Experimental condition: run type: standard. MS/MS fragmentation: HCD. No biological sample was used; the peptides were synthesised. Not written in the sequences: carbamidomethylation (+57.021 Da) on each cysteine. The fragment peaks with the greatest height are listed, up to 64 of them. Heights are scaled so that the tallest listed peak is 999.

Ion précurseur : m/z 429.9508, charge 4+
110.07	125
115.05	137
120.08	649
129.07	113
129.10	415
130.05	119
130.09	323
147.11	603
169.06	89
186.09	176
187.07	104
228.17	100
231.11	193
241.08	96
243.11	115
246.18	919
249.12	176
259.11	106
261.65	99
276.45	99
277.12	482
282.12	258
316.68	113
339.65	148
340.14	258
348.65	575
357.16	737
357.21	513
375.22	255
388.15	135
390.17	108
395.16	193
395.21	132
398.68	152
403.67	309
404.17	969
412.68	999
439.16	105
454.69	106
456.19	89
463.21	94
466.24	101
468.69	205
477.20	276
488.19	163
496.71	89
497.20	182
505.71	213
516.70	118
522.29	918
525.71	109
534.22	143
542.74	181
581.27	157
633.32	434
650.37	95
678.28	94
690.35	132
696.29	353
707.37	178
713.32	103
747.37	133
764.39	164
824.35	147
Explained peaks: {"147.11": "y1", "246.18": "y2", "375.22": "y3", "522.29": "y4", "261.65": "y4^2", "707.37": "y6", "764.39": "y7", "395.21": "b3", "466.24": "b4", "581.27": "b5", "696.29": "b6", "348.65": "b6^2", "824.35": "b7", "412.68": "b7^2", "477.20": "b8^2", "505.71": "b9^2", "534.22": "b10^2", "129.10": "y1-H2O", "130.09": "y1-NH3", "228.17": "y2-H2O", "357.21": "y3-H2O", "633.32": "y5-NH3", "316.68": "y5-H2O^2", "690.35": "y6-NH3", "747.37": "y7-NH3", "678.28": "b6-H2O", "339.65": "b6-H2O^2", "340.14": "b6-NH3^2", "403.67": "b7-H2O^2", "404.17": "b7-NH3^2", "468.69": "b8-NH3^2", "496.71": "b9-H2O^2", "497.20": "b9-NH3^2", "525.71": "b10-NH3^2", "115.05": "internal GG", "186.09": "internal GQ", "187.07": "internal AD", "243.11": "internal GGQ", "249.12": "internal FE-CO", "259.11": "internal FE-H2O", "277.12": "internal FE", "439.16": "internal HADD", "110.07": "H immonium", "120.08": "F immonium"}
Top hit: KEHADDQEGGQFEVK (confidence 0.99)
Modified residues: none; Molecular formula: C72H109N21O28; Order not shown by the fragments: K1-H3